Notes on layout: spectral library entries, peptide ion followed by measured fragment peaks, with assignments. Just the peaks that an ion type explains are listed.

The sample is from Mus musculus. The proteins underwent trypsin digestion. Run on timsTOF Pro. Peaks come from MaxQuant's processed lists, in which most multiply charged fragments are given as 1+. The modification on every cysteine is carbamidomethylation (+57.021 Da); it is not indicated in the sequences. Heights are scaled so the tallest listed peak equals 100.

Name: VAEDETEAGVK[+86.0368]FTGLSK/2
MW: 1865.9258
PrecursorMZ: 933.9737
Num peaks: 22
234.147 1 y2
404.250 2 y4
505.298 4 y5
544.223 4 b5
627.265 1 b6-18
645.272 3 b6
756.305 2 b7-18
774.315 7 b7
827.341 2 b8-18
845.353 9 b8
848.920 2 y15^2
866.500 10 y7
902.374 1 b9
965.566 2 y8
1001.444 6 b10
1022.589 13 y9
1093.625 9 y10
1215.579 2 b11
1222.668 4 y11
1323.726 1 y12
1767.867 2 y16
1866.936 100 parent
Reliability: probable

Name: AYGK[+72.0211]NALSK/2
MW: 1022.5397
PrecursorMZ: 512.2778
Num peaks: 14
207.114 2 a2
235.106 2 b2
347.226 2 y3
418.266 2 y4
421.208 1 int YGK[+72.0211]
443.224 1 int GK[+72.0211]NA
532.308 8 y5
677.323 2 b6
732.424 10 y6
771.429 1 y7-18
789.447 100 y7
859.423 1 b8-18
952.511 20 y8
1023.550 94 parent
Reliability: probable